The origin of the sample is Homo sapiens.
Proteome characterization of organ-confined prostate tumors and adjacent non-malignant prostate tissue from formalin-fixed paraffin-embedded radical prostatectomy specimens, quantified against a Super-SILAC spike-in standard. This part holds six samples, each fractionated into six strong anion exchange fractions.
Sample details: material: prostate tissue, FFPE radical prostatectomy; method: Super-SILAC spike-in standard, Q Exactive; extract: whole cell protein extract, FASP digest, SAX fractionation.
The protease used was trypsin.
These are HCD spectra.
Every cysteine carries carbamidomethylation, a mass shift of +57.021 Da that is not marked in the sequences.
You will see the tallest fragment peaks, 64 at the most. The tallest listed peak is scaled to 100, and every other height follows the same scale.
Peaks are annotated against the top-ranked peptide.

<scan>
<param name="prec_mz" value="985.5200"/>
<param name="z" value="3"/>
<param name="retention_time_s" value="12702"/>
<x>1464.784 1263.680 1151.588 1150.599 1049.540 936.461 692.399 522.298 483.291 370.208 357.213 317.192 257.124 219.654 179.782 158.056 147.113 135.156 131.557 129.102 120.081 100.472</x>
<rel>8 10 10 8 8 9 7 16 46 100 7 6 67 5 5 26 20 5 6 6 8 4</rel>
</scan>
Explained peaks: 370.208 b3 | 257.124 b2 | 483.291 b4 | 158.056 b1 | 147.113 y1 | 522.298 y4 | 1263.680 y11 | 936.461 y8 | 1049.540 y9 | 1150.599 y10 | 120.081 immonium F | 692.399 y6 | 357.213 y3-H2O | 129.102 y1-H2O
Interpretation: [+43.0058]-NVLIFDLGGGTFDVSILTIEDGIFEVK
Estimated confidence: probable, 90%
Elemental formula: C136H212N30O43; Measured neutral mass: 2953.538 Da; Order not shown by the fragments: F5-I16, E20-D21, G22-I23, F24-V26